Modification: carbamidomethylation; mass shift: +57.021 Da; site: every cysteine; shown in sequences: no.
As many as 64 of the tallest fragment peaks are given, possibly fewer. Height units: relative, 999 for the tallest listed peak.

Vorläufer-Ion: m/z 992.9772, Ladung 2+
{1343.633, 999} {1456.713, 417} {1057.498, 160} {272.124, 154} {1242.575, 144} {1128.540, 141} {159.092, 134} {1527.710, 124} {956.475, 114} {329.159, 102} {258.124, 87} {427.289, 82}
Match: EAAWAITNATSGGSHDQIR
Conf.: high
Other possibilities: none in contention
PTMs: none; Share of listed intensity explained: 88%; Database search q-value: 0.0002; Residues whose order the peaks leave open: E1-A3, W4-A5, T10-R19
Fragment assignments:
- 159.092: imm W
- 258.124: internal AW
- 272.124: b3
- 329.159: internal AAW
- 1057.498: y10
- 1128.540: y11
- 1242.575: y12
- 1343.633: y13
- 1456.713: y14

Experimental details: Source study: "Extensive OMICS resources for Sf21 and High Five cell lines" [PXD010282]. Species in the dataset: Spodoptera frugiperda and Trichoplusia ni. Sample details: strain: High Five; material: cells; extract: tryptic peptides, high pH reversed-phase prefractionated; method: MaxQuant Andromeda peak list, HCD FTMS. The enzyme used for digestion was trypsin. Processing: isotope clusters collapsed and converted to charge 1; other peaks left as measured.